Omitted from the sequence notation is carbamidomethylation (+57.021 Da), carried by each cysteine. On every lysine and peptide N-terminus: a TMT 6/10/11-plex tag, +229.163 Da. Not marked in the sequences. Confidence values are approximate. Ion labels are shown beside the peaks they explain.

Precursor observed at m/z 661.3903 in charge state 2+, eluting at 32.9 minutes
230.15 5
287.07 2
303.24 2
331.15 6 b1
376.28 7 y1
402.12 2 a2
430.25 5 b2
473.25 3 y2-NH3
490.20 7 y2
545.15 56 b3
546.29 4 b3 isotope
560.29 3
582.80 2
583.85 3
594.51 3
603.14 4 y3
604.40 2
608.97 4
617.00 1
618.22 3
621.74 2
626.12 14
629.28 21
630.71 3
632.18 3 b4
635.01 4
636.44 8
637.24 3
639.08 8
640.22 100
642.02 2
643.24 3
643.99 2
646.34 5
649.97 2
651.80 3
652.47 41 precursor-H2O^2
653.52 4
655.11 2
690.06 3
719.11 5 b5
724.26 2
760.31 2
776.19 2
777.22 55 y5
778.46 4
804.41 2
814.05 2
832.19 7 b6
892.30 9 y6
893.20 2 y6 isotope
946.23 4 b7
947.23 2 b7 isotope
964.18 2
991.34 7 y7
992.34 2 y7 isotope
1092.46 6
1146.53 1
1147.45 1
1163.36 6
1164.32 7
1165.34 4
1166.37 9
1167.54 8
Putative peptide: TVDSSINK
Confidence: 0.99
Formula: C51[13C]8H102N12[15N]2O19; Calculated monoisotopic mass: 1320.7655 Da; Mass error: +0.4 ppm; Matched intensity: 45%; Bond coverage: 7 of 7; Protein's organism: Mus musculus; Order not fixed by the main ion series: none

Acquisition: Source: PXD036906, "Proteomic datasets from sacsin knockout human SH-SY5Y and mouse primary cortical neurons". The analysed material came from Mus musculus. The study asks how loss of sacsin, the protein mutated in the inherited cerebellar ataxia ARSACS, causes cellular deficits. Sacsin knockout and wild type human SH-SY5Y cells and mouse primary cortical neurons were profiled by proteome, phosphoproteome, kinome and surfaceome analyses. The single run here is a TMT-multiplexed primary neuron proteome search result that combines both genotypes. Digested with trypsin. Peptide fragmentation: CID. Fragment tolerance: 0.5 m/z.